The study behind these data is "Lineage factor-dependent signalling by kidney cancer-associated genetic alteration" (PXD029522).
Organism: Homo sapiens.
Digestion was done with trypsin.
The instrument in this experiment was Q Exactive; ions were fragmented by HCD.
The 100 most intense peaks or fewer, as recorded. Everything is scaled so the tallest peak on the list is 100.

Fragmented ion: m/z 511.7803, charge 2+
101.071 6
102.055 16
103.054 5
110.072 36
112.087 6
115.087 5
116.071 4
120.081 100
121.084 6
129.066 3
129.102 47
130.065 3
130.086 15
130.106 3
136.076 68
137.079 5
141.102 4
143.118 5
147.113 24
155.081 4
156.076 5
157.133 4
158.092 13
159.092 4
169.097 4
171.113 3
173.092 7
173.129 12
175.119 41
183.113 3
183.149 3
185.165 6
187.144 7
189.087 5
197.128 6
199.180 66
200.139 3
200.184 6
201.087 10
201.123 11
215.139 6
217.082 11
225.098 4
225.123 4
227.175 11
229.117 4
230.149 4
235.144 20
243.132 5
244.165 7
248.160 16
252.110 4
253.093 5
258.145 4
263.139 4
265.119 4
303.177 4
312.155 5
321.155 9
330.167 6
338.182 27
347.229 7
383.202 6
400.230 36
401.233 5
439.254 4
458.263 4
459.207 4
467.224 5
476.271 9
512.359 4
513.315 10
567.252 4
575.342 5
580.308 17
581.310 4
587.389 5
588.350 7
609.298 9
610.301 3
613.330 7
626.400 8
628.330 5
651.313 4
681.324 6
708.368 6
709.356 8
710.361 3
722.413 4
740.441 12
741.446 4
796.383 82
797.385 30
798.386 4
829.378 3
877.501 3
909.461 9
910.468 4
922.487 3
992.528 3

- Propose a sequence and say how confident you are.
  LISEIEYR - very high, 99%

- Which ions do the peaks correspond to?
  102.055 immonium E, 112.087 immonium R-NH3, 136.076 immonium Y, 137.079 immonium Y isotope, 158.092 y(1)-NH3, 175.119 y(1), 199.180 a(2), 200.184 a(2) isotope, 227.175 b(2), 312.155 int ISE-H2O, 321.155 y(2)-NH3, 330.167 int ISE, 338.182 y(2), 459.207 int SEIE, 467.224 y(3), 580.308 y(4), 581.310 y(4) isotope, 709.356 y(5), 710.361 y(5) isotope, 796.383 y(6), 797.385 y(6) isotope, 798.386 y(6) 2nd isotope, 909.461 y(7), 910.468 y(7) isotope

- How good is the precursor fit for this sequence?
  We calculate m/z 511.7795, so the error is +1.6 ppm.